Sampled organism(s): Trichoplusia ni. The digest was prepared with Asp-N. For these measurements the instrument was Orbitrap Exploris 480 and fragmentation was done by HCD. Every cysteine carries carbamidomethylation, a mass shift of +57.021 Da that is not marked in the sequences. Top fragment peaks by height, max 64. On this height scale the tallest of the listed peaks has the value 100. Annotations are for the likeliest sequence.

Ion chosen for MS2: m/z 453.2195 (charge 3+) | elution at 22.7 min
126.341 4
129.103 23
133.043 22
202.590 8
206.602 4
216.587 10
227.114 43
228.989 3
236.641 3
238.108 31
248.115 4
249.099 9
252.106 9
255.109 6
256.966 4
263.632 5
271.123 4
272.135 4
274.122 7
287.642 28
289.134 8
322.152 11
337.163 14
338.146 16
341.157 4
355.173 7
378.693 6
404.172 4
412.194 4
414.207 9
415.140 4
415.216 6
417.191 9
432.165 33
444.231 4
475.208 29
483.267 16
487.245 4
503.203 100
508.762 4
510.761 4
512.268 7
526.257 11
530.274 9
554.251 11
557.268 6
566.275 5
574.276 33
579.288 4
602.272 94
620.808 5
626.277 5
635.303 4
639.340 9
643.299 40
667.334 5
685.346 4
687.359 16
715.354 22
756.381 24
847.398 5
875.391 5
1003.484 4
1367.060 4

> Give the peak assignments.
Imm-C(cam) 133.043
b3(2+) 216.587
y2 227.114
b4(2+) 252.106
b2-17 255.109
b2 272.135
internal-LC 274.122
internal-CK 289.134
y5(2+) 322.152
y3-18 337.163
y3-17 338.146
y3 355.173
y6(2+) 378.693
a3 404.172
b3-17 415.140
internal-CKQ 417.191
b3 432.165
internal-CAVL 444.231
a4 475.208
y4 483.267
internal-RCAV 487.245
b4 503.203
internal-LCKQ 530.274
internal-CKQH 554.251
b9-18(2+) 557.268
b9(2+) 566.275
a5 574.276
b5 602.272
y5-17 626.277
y5 643.299
a6 687.359
b6 715.354
y6 756.381
b7 875.391
b8 1003.484

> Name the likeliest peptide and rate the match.
1. DRCAVLCKQHA - high

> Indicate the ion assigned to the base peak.
The peak at m/z 503.203 is the ion b4, which here means the first 4 residues (DRCA), charge 1+.

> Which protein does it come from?
Tuberin (LOC113508080, A0A7E5X383), residues 1049 to 1059.

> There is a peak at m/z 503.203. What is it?
The signal at m/z 503.203 corresponds to b4, namely the first 4 residues (DRCA), charge 1+.